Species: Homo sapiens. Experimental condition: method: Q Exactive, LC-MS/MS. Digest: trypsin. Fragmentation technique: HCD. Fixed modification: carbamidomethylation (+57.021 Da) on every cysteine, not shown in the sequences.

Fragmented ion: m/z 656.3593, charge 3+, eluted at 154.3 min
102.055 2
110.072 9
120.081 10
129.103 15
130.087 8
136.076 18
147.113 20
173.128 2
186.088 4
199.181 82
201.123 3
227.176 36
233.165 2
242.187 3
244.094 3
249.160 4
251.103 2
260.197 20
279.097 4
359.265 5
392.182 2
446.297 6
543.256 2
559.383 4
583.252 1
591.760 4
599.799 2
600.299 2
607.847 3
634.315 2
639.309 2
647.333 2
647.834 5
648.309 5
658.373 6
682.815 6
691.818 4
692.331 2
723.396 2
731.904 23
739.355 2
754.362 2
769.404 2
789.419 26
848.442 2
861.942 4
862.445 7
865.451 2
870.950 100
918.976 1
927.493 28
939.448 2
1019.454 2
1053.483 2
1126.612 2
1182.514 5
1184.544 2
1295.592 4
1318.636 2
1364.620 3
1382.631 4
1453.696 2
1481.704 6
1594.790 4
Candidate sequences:
1. ILYDFTARNANELSVLK 0.99
Mods: none
Molecular formula: C89H143N23O27
Calculated monoisotopic mass: 1966.0524 Da
Explained intensity: 81%
Bond coverage: 11 of 16
Species: Homo sapiens
Precursor neutral mass: 1966.056 Da
Assignments: 102.055 is E immonium, 120.081 is F immonium, 129.103 is y1-H2O, 130.087 is y1-NH3, 136.076 is Y immonium, 147.113 is y1, 173.128 is internal LS-CO, 186.088 is internal NA, 199.181 is a2, 201.123 is internal LS, 227.176 is b2, 242.187 is y2-H2O, 244.094 is internal NE, 251.103 is internal YD-CO, 260.197 is y2, 279.097 is internal YD, 359.265 is y3, 392.182 is internal LYD, 446.297 is y4, 559.383 is y5, 607.847 is y11++, 658.373 is y12++, 723.396 is y13-NH3++, 731.904 is y13++, 789.419 is y14++, 861.942 is y15-H2O++, 862.445 is y15-NH3++, 870.950 is y15++, 918.976 is y16-NH3++, 927.493 is y16++